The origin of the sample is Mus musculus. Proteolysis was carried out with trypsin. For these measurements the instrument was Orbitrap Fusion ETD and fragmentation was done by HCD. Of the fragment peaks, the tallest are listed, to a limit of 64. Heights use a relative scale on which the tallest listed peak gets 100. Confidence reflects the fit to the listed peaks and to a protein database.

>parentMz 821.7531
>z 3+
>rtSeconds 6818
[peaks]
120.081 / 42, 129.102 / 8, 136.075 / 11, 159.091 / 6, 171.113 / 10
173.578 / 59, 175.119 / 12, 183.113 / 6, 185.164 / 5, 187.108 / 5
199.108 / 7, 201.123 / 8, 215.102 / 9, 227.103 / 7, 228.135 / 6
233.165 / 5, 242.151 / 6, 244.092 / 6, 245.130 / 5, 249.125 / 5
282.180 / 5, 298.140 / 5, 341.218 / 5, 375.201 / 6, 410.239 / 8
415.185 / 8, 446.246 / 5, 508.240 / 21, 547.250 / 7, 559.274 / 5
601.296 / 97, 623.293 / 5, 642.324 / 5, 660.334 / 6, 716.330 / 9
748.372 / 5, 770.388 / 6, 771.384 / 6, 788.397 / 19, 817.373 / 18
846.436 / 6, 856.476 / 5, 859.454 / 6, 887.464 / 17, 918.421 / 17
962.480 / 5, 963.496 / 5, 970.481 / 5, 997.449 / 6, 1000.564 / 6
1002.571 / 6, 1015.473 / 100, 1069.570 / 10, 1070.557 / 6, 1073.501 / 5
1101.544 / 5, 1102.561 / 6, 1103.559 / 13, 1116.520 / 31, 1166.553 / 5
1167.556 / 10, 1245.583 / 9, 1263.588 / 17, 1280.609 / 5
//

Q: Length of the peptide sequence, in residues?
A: Residue count: 23.

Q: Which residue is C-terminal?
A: R = arginine.

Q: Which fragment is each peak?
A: 175.119: y1, 375.201: y3, 601.296: y5, 716.330: y6, 817.373: y7, 918.421: y8, 1015.473: y9, 508.240: y9 2+, 1116.520: y10, 1263.588: y11, 215.102: b2, 547.250: b5, 660.334: b6, 788.397: b8, 887.464: b9, 1245.583: y11-H2O, 623.293: y11-H2O 2+, 642.324: b6-H2O, 770.388: b8-H2O, 1069.570: b11-H2O, 1070.557: b11-NH3, 187.108: a2, 171.113: LG internal, 183.113: IS-H2O internal, 199.108: TP internal, 201.123: IS internal, 227.103: PE internal, 228.135: GAV internal, 242.151: LGA internal, 244.092: DQ internal, 249.125: FT internal, 298.140: PEA internal, 341.218: LGAV internal, 415.185: PTTD internal, 120.081: F immonium, 771.384: b8-H2O iso1

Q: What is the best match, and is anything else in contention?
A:
1. VDQGFLGAVISLFTPTTDPEAER 99%

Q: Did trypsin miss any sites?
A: No missed sites.

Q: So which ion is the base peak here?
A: The annotation at m/z 1015.473 is y9, which stands for the last 9 residues (PTTDPEAER), charge 1+.

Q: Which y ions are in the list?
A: y1, y3, y5, y6, y7, y8, y9, y10 and y11.